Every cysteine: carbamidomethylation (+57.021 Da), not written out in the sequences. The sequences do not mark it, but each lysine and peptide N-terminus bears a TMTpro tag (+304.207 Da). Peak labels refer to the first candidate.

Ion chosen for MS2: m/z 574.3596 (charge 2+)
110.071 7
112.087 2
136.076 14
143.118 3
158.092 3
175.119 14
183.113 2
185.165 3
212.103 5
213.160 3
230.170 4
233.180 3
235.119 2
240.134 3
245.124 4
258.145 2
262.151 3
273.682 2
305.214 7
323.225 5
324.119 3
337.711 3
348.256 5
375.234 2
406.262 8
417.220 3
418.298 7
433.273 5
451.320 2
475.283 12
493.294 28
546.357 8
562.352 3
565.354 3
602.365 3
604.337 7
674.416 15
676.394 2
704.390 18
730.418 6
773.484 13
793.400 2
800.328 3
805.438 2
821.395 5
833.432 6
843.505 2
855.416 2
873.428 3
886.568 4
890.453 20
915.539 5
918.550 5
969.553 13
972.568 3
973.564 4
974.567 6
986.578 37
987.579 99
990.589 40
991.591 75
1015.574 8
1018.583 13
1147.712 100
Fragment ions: 112.087 [Imm-R-NH3], 158.092 [y(1)-NH3], 175.119 [y(1)], 245.124 [y(2)-NH3], 262.151 [y(2)], 305.214 [cleaved tag], 375.234 [y(3)], 418.298 [b(1)], 546.357 [b(2)], 565.354 [precursor-H2O²⁺], 602.365 [y(5)], 674.416 [b(3)], 730.418 [y(6)], 773.484 [b(4)], 886.568 [b(5)], 1147.712 [precursor]
Best hit: LQQVISR (high, 90%)
Formula: C44[13C]7H91N13[15N]2O14; Calculated monoisotopic mass: 1146.7045 Da; Mass error: +0.1 ppm; Explained intensity: 28%; Bonds covered: 6 of 6; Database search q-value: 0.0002

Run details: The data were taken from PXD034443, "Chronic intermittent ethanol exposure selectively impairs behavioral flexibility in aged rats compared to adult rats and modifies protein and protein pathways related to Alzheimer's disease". Biological source: Rattus norvegicus. Recorded for this sample: material: hippocampus; time: aged (70 weeks old at start); tmt mix: ethanol gavage and water gavage rats; fraction: 10. Digestion protease: trypsin. These spectra were measured on Q Exactive HF.